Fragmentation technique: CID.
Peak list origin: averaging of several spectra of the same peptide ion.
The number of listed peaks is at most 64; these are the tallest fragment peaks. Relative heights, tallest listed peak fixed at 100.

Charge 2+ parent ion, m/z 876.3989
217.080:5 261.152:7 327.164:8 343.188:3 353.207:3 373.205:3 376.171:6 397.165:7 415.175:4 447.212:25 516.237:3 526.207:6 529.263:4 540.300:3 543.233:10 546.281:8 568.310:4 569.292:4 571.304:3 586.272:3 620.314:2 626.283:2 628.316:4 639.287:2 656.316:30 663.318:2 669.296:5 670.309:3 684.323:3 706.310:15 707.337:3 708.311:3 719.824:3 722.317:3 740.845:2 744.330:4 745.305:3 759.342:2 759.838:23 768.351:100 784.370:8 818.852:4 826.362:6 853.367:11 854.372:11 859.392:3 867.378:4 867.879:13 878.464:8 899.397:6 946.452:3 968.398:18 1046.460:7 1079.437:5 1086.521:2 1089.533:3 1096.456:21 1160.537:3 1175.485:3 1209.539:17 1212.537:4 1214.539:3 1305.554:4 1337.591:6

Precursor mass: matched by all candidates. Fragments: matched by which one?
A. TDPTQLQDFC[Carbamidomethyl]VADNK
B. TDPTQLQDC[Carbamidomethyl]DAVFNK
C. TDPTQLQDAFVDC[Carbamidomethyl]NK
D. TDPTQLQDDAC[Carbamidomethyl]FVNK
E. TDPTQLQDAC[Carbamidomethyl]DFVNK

A. Matched b and y ions stand at 21 for A, 15 for B, 15 for C, 15 for D and 15 for E.

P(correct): 0.99
Fragment annotation:
261.15,y2
376.17,y3
447.21,y4
546.28,y5
706.31,y6
853.37,y7
968.40,y8
1096.46,y9
1209.54,y10
1337.59,y11
669.30,y11++
719.82,y12++
768.35,y13++
217.08,b2
415.18,b4
543.23,b5
656.32,b6
784.37,b7
899.40,b8
1046.46,b9
1305.55,b11
1079.44,y9-NH3
759.34,y13-H2O++
759.84,y13-NH3++
397.17,b4-H2O
526.21,b5-NH3
639.29,b6-NH3
628.32,a6
867.38,precursor-H2O++
867.88,precursor-NH3++
327.16,internal-PTQ
343.19,internal-TQL
854.37,y7 iso1